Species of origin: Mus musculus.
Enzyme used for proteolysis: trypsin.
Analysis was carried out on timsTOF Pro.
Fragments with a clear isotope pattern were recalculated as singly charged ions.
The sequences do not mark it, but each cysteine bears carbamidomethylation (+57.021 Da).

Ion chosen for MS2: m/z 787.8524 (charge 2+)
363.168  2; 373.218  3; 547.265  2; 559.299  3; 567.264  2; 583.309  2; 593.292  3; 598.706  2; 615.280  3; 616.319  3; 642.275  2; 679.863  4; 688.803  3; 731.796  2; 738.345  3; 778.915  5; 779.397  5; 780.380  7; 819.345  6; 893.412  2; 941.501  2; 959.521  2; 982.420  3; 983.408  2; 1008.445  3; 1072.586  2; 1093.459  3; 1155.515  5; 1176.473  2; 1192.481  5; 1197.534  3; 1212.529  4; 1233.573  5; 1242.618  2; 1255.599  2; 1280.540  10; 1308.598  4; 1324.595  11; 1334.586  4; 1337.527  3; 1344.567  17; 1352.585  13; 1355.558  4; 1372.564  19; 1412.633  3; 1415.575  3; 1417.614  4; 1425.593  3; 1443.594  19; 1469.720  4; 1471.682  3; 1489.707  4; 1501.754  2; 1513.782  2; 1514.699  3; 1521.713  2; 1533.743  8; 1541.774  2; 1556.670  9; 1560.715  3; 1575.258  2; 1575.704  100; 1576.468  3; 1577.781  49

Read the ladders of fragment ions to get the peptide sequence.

Precursor at m/z 787.8524 and 2+, hence neutral mass 1573.690 Da.

Series: y; read from: C-terminus; start: water plus a proton (19.018):
y 363.168: +344.150 = a gap that this step does not resolve
y 567.264: +204.096 = a gap that may be F + G (this step gives no order)
y 819.345: +252.081 = a gap that may be D + H (this step gives no order)
y 982.420: +163.075 = Y
y 1324.595: +342.175 = a gap that may be R + W (this step gives no order)
Gap between the last y ion and the whole peptide (MH+): 250.10 = a gap that may be S + Y (this step gives no order)

Here is the b series, read from the N-terminus and starting from a proton (1.007):
b 593.292: +592.285 = a gap that this step does not resolve
b 893.412: +300.120 = a gap that may be H + Y, or N + W (this step gives no order)
b 1008.445: +115.033 = D
b 1155.515: +147.070 = F
b 1212.529: +57.014 = G
b 1372.564: +160.035 = C(+57.02)
b 1443.594: +71.030 = A
Last b -> MH+ - H2O (whole peptide): 113.09 = L/I

Given the precursor mass, the b ion at 893.412 and the y ion at 819.345 break bonds that are 137.05 apart: H

From these steps alone: [250.10][342.175]YHDFGCAL. Read L as L or I.

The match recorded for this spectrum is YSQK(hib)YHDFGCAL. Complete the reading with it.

250.10 = YS (calculated 250.095)
342.175 = QK(hib) (calculated 342.190)
Whole peptide: calculated 1573.687 Da, measured 1573.690.

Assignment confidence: 90%
Assignments:
mz,ion
1372.564,b10
1443.594,b11
1344.567,a10
1324.595,y10
819.345,y7
1155.515,b8
1212.529,b9
982.420,y8
738.345,b5-18
1008.445,b7
1425.593,b11-18
593.292,b4
363.168,y3
893.412,b6
567.264,y5